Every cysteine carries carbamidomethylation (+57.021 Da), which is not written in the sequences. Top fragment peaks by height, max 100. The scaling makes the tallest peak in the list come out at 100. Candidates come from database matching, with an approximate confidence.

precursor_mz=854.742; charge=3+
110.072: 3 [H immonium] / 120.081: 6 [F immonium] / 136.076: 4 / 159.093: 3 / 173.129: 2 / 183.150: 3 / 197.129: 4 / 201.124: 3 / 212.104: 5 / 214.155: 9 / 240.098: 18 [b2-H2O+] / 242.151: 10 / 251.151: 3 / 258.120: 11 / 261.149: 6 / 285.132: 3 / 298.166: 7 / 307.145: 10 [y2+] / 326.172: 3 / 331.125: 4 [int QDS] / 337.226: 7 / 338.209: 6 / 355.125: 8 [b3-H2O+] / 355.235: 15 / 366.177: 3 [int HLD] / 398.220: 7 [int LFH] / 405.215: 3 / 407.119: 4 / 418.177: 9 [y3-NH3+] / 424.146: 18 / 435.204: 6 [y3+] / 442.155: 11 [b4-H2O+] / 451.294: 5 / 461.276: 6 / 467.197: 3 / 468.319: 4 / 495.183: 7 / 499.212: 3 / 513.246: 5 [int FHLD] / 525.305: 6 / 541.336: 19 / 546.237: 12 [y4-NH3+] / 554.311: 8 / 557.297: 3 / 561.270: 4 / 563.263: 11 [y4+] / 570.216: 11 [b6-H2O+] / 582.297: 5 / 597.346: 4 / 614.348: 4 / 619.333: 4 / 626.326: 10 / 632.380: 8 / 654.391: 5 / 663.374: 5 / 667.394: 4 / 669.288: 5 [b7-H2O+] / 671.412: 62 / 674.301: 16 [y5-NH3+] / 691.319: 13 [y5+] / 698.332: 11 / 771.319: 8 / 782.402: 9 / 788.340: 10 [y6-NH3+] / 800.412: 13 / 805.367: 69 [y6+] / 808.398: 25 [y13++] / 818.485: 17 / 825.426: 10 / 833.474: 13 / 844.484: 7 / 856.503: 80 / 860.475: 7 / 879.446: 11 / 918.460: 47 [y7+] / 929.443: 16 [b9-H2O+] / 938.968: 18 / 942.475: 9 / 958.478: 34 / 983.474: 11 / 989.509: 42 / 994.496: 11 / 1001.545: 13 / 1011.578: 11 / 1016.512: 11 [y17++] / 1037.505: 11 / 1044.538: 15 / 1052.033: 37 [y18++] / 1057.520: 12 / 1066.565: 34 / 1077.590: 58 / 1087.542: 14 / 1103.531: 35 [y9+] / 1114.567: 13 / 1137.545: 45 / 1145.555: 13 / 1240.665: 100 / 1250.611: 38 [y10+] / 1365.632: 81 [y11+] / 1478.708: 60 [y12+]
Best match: EQDSAGVLFHLDFNALNQQQCK, 99%
Modifications: only the fixed ones
Calculated mass: 2561.1969 Da
Explained intensity: 38%
Bond coverage: 13 of 21
Neutral mass: 2561.204 Da
Residues the ladder does not order: E1-S4, G6-F9, N14-A15, C21-K22
Another precursor seems to contribute: QILLYSATFPLSVQK (2+), giving 242.151 = b2+; 355.235 = b3+; 461.276 = y4+; 468.319 = b4+; 671.412 = y6+; 818.485 = y7+; 1240.665 = y11+

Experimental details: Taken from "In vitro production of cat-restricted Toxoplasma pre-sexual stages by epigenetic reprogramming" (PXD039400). Species in the dataset: Homo sapiens and Toxoplasma gondii RH. The sample: strain: RH AP2XII-1 mAID / AP2XI-2 mAID; material: infected human foreskin fibroblast cells; genotype: AP2XII-1 and AP2XI-2 conditional double knockdown (auxin-inducible degron); treatment: indole-3-acetic acid (AP2 depletion); time: 48 h; medium: DMEM with 10% fetal bovine serum. Cleaved with trypsin. Recorded on Q Exactive HF.